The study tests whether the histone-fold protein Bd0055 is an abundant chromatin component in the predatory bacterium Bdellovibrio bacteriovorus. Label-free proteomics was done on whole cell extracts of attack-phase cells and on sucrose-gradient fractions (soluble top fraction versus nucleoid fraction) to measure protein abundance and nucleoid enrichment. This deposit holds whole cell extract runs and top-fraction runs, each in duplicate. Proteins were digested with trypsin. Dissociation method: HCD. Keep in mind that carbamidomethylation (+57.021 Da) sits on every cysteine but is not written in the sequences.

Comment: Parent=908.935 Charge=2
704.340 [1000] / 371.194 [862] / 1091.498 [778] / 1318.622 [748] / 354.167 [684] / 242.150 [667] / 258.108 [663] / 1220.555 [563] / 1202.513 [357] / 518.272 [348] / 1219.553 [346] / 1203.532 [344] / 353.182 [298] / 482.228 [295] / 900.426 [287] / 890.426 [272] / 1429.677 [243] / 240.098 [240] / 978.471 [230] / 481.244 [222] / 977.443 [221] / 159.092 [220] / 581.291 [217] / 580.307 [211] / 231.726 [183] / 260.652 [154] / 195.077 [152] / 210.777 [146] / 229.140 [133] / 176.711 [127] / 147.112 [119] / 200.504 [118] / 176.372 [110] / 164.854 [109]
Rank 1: QELQVQNSWGEGWQK (0.99)
Modified residues: none
Elemental formula: C80H117N23O26
Theoretical neutral mass: 1815.8540 Da
Share of listed intensity explained: 80%
Cleavages seen: 10 of 14
Protein match: Peptidase C1A papain C-terminal domain-containing protein (B9G79_17825, A0A1Z3NCY1)
Organism: Bdellovibrio bacteriovorus
Measured neutral mass: 1815.855 Da
Assigned peaks:
147.112 y(1)
159.092 imm. W
240.098 b(2)-H2O
242.150 internal LQ
258.108 b(2)
353.182 b(3)-H2O
354.167 b(3)-NH3
371.194 b(3)
481.244 b(4)-H2O
482.228 b(4)-NH3
518.272 y(4)
580.307 b(5)-H2O
581.291 b(5)-NH3
704.340 y(6)
890.426 y(7)
900.426 prec-NH3^2
977.443 y(8)
1091.498 y(9)
1202.513 y(10)-NH3
1219.553 y(10)
1318.622 y(11)
1429.677 y(12)-NH3